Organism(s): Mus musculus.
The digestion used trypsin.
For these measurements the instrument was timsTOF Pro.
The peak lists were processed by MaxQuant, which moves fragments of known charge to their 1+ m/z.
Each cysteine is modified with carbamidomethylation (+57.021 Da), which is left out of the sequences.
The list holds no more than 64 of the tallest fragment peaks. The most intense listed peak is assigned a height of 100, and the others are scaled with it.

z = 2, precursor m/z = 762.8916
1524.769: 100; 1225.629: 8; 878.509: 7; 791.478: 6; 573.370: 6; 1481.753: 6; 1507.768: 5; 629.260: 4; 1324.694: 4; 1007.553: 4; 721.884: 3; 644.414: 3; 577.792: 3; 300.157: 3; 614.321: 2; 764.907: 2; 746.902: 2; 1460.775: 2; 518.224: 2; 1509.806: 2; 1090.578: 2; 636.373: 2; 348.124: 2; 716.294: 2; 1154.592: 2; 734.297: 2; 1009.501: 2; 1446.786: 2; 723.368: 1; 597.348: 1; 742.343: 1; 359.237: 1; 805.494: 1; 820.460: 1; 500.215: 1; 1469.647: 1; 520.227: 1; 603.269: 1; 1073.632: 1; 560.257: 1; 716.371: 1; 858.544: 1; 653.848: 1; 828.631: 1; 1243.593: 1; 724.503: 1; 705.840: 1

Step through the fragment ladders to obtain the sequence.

From precursor m/z 762.8916 and charge 2+, the neutral mass comes to 1523.769 Da.

Take water plus a proton (19.018) as the start and read the y series from the C-terminus:
y ion 359.237: +340.219 = a stretch of undetermined residues
y ion 573.370: +214.133 = a gap (could be L/I + T, in either order)
y ion 644.414: +71.044 = A
y ion 791.478: +147.064 = F
y ion 878.509: +87.031 = S
y ion 1007.553: +129.044 = E
y ion 1154.592: +147.039 = M(+15.99)
y ion 1225.629: +71.037 = A
y ion 1324.694: +99.065 = V
From the last y ion to the intact peptide (MH+): 200.08 = a gap (could be A + E, in either order)

b fragments, read from the N-terminus, starting with one proton (1.007):
b ion 300.157: +299.150 = a gap (could be L/I + W, in either order)
b ion 518.224: +218.067 = a gap (could be A + M(+15.99), or M + S, in either order)
b ion 734.297: +216.073 = a gap (could be D + T, or E + S, in either order)

Result: [200.08]VAM(ox)ESFA[214.133][340.219], incomplete where a mass is shown.

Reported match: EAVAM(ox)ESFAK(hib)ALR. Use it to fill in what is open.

EA weighs 200.080, for the gap of 200.08.
K(hib) weighs 214.132, for the gap of 214.133.
ALR weighs 340.222, for the gap of 340.219.
Total: 1523.765 Da calculated, 1523.769 Da from the precursor.

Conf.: 0.90
Matched peaks: precursor 1524.769 | y10 1225.629 | y7 878.509 | y6 791.478 | y4 573.370 | b6-H2O 629.260 | y11 1324.694 | y8 1007.553 | y5 644.414 | y9++ 577.792 | b3 300.157 | b5 518.224 | int. AM(ox)E 348.124 | b7-H2O 716.294 | y9 1154.592 | b7 734.297 | y3 359.237 | b5-H2O 500.215 | y11-H2O++ 653.848